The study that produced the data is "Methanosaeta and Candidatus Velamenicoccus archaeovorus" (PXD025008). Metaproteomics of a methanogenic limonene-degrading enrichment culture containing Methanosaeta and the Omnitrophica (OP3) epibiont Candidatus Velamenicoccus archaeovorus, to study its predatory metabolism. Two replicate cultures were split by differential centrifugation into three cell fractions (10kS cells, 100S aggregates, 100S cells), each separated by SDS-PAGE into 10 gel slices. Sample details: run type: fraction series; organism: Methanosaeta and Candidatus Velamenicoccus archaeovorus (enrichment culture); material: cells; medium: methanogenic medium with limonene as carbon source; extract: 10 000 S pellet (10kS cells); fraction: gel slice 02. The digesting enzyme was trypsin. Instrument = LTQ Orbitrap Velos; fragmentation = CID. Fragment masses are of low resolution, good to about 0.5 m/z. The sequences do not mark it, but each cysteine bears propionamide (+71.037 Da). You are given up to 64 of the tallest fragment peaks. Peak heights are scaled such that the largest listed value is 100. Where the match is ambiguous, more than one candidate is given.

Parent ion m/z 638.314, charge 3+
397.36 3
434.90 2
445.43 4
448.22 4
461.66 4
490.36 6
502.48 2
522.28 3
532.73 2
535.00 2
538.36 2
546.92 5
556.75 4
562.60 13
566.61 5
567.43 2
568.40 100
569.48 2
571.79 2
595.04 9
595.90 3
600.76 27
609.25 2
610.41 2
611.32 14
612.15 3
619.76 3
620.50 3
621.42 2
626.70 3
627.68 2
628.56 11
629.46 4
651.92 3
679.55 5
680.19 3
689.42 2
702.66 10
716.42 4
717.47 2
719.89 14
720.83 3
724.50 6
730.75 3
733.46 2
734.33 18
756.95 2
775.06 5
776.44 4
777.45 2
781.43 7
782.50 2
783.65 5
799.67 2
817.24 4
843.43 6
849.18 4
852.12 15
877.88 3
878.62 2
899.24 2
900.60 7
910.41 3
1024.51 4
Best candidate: IPHQYHLNEGIYSGER
Estimated confidence: 0.99
PTMs: none; Formula: C85H125N25O26; Matched intensity: 52%; Cleavages seen: 8 of 15; Measured neutral mass: 1911.920 Da
Annotated peaks: 448.22 [y4]; 562.60 [y14-H2O+++ or y14-NH3+++]; 568.40 [y14+++]; 600.76 [y15+++]; 611.32 [y5]; 612.15 [y5 isotope]; 651.92 [b11++]; 733.46 [b12++]; 776.44 [b6]; 777.45 [b6 isotope]; 781.43 [y7]; 782.50 [y7 isotope]; 852.12 [y14++]; 900.60 [y15++]; 910.41 [y8]; 1024.51 [y9]